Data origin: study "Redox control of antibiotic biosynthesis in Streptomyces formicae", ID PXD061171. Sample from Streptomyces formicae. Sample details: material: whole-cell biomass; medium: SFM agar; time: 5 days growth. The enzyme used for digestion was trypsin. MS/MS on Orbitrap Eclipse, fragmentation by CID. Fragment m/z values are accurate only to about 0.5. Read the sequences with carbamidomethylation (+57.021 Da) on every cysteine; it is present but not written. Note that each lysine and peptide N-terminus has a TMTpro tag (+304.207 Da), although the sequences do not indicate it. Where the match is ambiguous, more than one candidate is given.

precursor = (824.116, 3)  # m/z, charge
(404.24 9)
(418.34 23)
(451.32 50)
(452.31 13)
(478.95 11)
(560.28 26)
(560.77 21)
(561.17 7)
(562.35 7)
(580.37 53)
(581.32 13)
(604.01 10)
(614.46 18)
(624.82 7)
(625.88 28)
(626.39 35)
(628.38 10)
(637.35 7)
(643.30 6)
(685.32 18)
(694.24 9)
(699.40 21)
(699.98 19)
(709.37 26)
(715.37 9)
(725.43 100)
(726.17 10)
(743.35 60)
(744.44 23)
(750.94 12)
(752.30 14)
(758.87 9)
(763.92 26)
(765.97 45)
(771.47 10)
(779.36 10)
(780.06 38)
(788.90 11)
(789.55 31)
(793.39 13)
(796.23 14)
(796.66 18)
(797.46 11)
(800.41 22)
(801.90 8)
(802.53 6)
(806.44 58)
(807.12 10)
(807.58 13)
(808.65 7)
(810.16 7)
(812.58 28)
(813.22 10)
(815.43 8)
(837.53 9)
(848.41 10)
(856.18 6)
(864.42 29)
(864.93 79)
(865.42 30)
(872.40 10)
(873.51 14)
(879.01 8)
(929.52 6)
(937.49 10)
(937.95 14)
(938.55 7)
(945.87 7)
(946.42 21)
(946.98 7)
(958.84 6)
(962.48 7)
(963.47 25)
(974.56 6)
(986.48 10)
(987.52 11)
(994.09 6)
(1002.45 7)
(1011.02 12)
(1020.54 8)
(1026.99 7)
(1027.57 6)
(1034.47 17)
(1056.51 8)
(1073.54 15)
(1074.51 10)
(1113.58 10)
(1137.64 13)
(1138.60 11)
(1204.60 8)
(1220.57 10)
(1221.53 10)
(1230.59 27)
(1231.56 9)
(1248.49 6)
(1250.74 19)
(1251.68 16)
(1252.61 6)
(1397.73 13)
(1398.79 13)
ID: VLLDGATYLFSNEYEK, 99%
Calculated mass: 2469.3288 Da
Explained intensity: 37%
Cleavages seen: 12 of 15
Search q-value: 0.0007
Organism: Streptomyces formicae
Precursor neutral mass: 2469.326 Da
Residues the ladder does not order: L2-G5
What each peak is: b1 = 404.24, y1 = 451.32, y1+i = 452.31, y2 = 580.37, y2+i = 581.32, b9^2 = 625.88, b10^2 = 699.40, y3-18 = 725.43, y3 = 743.35, y3+i = 744.44, b5 = 802.53, b13^2 = 864.93, y4 = 872.40, b6 = 873.51, b7 = 974.56, y5 = 986.48, y6-17 = 1056.51, y6 = 1073.54, y6+i = 1074.51, b8 = 1137.64, b8+i = 1138.60, y7 = 1220.57, b9 = 1250.74, b9+i = 1251.68, b10 = 1397.73, b10+i = 1398.79